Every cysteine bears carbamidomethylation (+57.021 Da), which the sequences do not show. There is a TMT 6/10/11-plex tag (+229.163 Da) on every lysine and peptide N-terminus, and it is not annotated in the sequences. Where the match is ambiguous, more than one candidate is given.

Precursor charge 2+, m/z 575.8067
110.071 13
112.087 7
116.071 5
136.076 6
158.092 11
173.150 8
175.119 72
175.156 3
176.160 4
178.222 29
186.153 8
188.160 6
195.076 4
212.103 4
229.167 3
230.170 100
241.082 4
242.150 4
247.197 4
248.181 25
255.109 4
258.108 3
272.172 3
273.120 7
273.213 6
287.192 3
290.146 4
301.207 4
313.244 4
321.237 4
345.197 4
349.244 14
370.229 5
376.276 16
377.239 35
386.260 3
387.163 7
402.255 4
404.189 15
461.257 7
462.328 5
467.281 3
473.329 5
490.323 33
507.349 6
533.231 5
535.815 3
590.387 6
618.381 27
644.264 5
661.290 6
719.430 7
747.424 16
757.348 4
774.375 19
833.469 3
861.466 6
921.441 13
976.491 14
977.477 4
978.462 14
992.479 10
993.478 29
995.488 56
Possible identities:
1) FLQENDR (99%)
PTMs: only the fixed ones
Elemental formula: C47[13C]4H80N13[15N]O16
Matched intensity: 57%
Cleavages seen: 6 of 6
Species: Mus musculus
Observed mass: 1149.599 Da
Fragment annotation: 175.12 = y1, 290.15 = y2, 404.19 = y3, 533.23 = y4, 661.29 = y5, 774.38 = y6, 377.24 = b1, 490.32 = b2, 618.38 = b3, 747.42 = b4, 861.47 = b5, 976.49 = b6, 158.09 = y1-NH3, 273.12 = y2-NH3, 387.16 = y3-NH3, 644.26 = y5-NH3, 757.35 = y6-NH3, 349.24 = a1, 462.33 = a2, 590.39 = a3, 719.43 = a4, 833.47 = a5, 242.15 = internal LQ, 258.11 = internal QE, 112.09 = imm(R-NH3), 230.17 = tag ion

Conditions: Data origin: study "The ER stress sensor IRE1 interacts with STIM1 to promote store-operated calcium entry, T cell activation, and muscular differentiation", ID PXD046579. Species: Mus musculus. The sample: strain: mouse embryonic fibroblasts; material: cells; medium: 25 mM glucose medium; extract: Fe-NTA phosphopeptide enrichment; mixed genotypes: IRE1 knockout and IRE1 knockout with IRE1-HA re-expression. The proteins underwent trypsin digestion. Setup: Orbitrap Fusion Lumos, HCD.